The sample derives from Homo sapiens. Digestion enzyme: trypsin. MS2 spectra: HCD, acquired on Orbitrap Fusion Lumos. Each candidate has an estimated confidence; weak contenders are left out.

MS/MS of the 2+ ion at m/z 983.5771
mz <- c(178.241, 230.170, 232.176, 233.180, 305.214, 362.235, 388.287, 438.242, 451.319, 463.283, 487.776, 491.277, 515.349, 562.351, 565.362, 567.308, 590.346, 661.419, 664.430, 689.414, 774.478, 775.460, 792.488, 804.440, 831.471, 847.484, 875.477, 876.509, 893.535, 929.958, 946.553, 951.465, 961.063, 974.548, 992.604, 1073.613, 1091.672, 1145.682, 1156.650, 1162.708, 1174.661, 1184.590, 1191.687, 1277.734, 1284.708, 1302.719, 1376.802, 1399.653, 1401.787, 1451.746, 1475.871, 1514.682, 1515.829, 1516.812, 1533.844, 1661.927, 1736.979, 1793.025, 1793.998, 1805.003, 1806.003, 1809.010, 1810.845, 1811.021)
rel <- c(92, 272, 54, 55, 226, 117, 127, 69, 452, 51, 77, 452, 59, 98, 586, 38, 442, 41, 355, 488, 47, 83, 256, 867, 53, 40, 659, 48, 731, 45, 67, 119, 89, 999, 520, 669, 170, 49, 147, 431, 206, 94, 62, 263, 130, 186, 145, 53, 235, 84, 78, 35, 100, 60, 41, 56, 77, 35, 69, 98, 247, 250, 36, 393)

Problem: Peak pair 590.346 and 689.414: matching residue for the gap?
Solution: A residue mass of 99.068, that of valine (V), matches the observed gap of 99.068.

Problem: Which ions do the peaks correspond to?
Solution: 451.319 = y1, 565.362 = y2, 664.430 = y3, 792.488 = y4, 893.535 = y5, 992.604 = y6, 1091.672 = y7, 1162.708 = y8, 1277.734 = y9, 1376.802 = y10, 1475.871 = y11, 362.235 = b1, 491.277 = b2, 590.346 = b3, 689.414 = b4, 804.440 = b5, 875.477 = b6, 974.548 = b7, 1073.613 = b8, 1174.661 = b9, 1302.719 = b10, 1401.787 = b11, 1515.829 = b12, 774.478 = y4-H2O, 775.460 = y4-NH3, 876.509 = y5-NH3, 1145.682 = y8-NH3, 1156.650 = b9-H2O, 1284.708 = b10-H2O, 463.283 = a2, 562.351 = a3, 661.419 = a4, 847.484 = a6, 946.553 = a7, 305.214 = tag ion

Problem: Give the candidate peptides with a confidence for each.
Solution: (tmtpro)-GEVVDAVVTQVNK(tmtpro) (0.99)

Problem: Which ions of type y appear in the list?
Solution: y1, y2, y3, y4, y5, y6, y7, y8, y9, y10 and y11.

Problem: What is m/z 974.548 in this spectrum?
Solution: m/z 974.548 is assigned as b7, that is, the first 7 residues (GEVVDAV), charge 1+.

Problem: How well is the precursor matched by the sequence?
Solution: The expected m/z is 983.5769, making the error +0.2 ppm.

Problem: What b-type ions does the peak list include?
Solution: b1, b2, b3, b4, b5, b6, b7, b8, b9, b10, b11 and b12.